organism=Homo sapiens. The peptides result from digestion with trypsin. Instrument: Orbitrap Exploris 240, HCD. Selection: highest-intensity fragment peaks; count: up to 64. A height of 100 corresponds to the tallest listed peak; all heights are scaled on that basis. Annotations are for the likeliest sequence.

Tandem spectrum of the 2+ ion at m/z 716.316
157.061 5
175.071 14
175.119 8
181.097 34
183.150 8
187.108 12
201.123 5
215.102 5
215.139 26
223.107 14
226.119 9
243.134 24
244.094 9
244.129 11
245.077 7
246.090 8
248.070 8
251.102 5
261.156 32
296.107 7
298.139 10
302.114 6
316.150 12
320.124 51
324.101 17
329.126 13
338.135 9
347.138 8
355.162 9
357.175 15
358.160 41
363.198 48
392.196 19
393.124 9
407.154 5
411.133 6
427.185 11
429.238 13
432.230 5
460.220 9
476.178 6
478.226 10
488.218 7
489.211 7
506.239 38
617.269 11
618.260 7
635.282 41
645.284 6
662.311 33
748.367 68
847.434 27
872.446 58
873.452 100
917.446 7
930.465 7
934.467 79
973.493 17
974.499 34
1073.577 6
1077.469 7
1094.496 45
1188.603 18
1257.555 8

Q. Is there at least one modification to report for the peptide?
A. Yes. Modification entry: carbamidomethylation on C4.

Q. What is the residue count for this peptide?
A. 12 residues long.

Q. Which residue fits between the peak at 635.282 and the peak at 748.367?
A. Observed 113.085, residue mass 113.084, matched to leucine or isoleucine (L/I).

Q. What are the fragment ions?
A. {"261.156": "y2", "392.196": "y3", "506.239": "y4", "635.282": "y5", "748.367": "y6", "847.434": "y7", "934.467": "y8", "1094.496": "y9", "1257.555": "y10", "175.071": "b2", "338.135": "b3", "244.129": "y2-NH3", "489.211": "y4-NH3", "617.269": "y5-H2O", "618.260": "y5-NH3", "917.446": "y8-NH3", "1077.469": "y9-NH3", "157.061": "b2-H2O", "320.124": "b3-H2O", "329.126": "internal-C(cam)SV-H2O", "347.138": "internal-C(cam)SV", "357.175": "internal-IEN", "393.124": "internal-SYC(cam)-H2O", "411.133": "internal-SYC(cam)", "460.220": "internal-C(cam)SVI", "488.218": "internal-IENM"}

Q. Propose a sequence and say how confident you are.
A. SSYC(cam)SVIENMNK (99%)

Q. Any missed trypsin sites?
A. No site was missed.

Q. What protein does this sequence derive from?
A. Ankycorbin (RAI14, Q9P0K7), residues 581 to 592.

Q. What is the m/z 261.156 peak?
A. At m/z 261.156: y2, corresponding to the last 2 residues (NK), charge 1+.

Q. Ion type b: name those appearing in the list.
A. b2 and b3.